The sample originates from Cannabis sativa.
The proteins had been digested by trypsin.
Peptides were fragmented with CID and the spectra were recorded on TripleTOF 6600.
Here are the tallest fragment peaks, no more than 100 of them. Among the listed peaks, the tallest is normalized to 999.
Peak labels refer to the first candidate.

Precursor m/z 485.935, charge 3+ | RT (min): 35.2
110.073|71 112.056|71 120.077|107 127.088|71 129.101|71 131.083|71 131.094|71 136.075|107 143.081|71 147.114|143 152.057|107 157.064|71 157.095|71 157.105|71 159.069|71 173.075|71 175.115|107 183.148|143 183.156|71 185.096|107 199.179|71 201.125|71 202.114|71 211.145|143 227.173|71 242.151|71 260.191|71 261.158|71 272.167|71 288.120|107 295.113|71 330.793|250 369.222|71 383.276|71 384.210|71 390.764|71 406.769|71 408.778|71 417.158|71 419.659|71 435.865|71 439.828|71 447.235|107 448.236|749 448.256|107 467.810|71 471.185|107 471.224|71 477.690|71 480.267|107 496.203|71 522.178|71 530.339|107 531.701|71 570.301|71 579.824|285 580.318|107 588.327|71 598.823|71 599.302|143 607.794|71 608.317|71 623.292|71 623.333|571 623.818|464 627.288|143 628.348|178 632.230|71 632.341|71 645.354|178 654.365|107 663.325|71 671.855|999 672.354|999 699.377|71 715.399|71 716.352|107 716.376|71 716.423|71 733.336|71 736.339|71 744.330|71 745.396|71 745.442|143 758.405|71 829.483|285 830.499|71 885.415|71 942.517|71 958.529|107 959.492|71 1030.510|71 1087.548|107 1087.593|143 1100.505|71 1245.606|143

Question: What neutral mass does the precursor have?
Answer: Taking the proton mass 1.00728 off the m/z and then multiplying by 3 gives 1454.783 Da.

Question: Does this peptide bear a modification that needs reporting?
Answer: No, nothing to report.

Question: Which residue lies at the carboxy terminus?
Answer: Lysine [K].

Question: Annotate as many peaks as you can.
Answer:
671.855: y12 2+
672.354: y12 2+ isotope
448.236: y12 3+
623.333: y11 2+
579.824: y10 2+
829.483: y7
628.348: y5-NH3
645.354: y5
147.114: y1
183.148: a2
211.145: b2
599.302: a6
627.288: b6
1087.593: y9
1245.606: y11
288.120: int. SAE
480.267: prec-NH3 3+
530.339: y4
580.318: y10 2+ isotope
958.529: y8
129.101: y1-H2O
131.083: y2 2+
261.158: y2
369.222: b4
417.158: int. SAEE
663.325: y12-NH3 2+
699.377: y6-NH3
716.423: y6
830.499: y7 isotope

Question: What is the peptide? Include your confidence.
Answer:
* IPSAEEIADRINK (99%)